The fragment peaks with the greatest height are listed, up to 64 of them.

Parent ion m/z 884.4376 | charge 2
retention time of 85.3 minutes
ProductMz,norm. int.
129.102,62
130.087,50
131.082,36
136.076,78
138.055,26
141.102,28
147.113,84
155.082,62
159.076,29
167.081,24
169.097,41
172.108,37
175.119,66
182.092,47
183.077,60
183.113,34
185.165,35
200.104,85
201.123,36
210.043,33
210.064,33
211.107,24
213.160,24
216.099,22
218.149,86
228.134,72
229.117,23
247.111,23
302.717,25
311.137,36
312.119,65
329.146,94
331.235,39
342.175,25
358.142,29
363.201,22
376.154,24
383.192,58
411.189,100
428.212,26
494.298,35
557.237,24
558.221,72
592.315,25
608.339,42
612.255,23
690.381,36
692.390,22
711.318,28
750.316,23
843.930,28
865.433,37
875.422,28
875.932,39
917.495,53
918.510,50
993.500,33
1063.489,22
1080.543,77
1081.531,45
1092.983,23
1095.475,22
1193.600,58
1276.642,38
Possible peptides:
* QAEVM(+15.99)LSQQENYLAK (99%)
Elemental formula: C75H122N20O27S
Cleavages seen: 12 of 14
From protein: Spectrin beta chain (unc-70, E0AHA7)
Residues: 1239-1253
Taxon: Caenorhabditis elegans
Precursor neutral mass: 1766.861 Da
Assignments:
129.10 y1-18
130.09 y1-17
136.08 imm. Y
147.11 y1
172.11 a2
182.09 b2-18
183.08 b2-17
200.10 b2
201.12 y2-17
211.11 int EV-18
216.10 int SQ
218.15 y2
229.12 int EV
247.11 int VM(+15.99)
311.14 b3-18
312.12 b3-17
329.15 b3
331.24 y3
358.14 int EVM(+15.99)-18
376.15 int EVM(+15.99)
411.19 b4-17
428.21 b4
494.30 y4
557.24 b5-18
558.22 b5-17
608.34 y5
865.43 y7
875.42 parent-18(2+)
875.93 parent-17(2+)
993.50 y8
1080.54 y9
1193.60 y10

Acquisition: Organisms in this study: Caenorhabditis elegans and Homo sapiens. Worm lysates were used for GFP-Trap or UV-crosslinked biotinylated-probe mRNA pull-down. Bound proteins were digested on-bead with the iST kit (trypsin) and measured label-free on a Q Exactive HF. The protease used was trypsin. Mass spectrometer: Q Exactive HF. Fragmentation method: HCD.